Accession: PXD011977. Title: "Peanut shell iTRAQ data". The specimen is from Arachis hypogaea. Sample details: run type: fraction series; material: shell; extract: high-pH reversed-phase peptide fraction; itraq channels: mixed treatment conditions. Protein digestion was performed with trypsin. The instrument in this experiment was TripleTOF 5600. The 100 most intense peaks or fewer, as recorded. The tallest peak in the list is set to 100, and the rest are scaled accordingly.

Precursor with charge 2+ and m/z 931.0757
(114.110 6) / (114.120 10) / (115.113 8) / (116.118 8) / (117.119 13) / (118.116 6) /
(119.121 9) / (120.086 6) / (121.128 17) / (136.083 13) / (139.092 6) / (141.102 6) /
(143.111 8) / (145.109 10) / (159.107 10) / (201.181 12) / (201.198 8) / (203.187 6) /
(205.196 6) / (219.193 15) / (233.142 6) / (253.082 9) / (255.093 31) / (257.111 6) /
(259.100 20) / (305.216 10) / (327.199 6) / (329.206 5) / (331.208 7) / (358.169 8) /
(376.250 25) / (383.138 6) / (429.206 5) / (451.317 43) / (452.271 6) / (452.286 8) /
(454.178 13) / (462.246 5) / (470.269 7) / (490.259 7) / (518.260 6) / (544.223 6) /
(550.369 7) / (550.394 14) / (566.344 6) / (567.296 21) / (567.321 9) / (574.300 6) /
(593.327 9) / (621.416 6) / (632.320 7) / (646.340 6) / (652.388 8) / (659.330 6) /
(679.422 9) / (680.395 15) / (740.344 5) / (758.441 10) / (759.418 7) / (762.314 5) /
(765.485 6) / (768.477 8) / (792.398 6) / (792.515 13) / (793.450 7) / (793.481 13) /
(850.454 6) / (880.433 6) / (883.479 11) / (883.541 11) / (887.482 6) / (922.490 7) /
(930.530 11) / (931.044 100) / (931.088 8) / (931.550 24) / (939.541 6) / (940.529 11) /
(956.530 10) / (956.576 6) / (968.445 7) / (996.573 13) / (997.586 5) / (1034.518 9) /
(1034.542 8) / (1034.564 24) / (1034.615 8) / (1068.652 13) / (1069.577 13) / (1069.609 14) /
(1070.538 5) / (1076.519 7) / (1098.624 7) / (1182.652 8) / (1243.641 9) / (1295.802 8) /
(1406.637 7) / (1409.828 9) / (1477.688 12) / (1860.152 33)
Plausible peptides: {"(itraq8)-FDLIYLILDK(itraq8)": "99%"}
Calculated mass: 1860.1222 Da; Precursor error: +7.9 ppm; Neutral mass: 1860.137 Da
Explained peaks: 451.317 -> y1; 566.344 -> y2; 679.422 -> y3; 792.515 -> y4; 1068.652 -> y6; 1409.828 -> y9; 452.286 -> b1; 567.296 -> b2; 680.395 -> b3; 793.481 -> b4; 956.530 -> b5; 1069.609 -> b6; 1295.802 -> b8; 652.388 -> a3; 765.485 -> a4; 114.110 -> reporter ion; 114.120 -> reporter ion; 115.113 -> reporter ion; 116.118 -> reporter ion; 117.119 -> reporter ion; 118.116 -> reporter ion; 119.121 -> reporter ion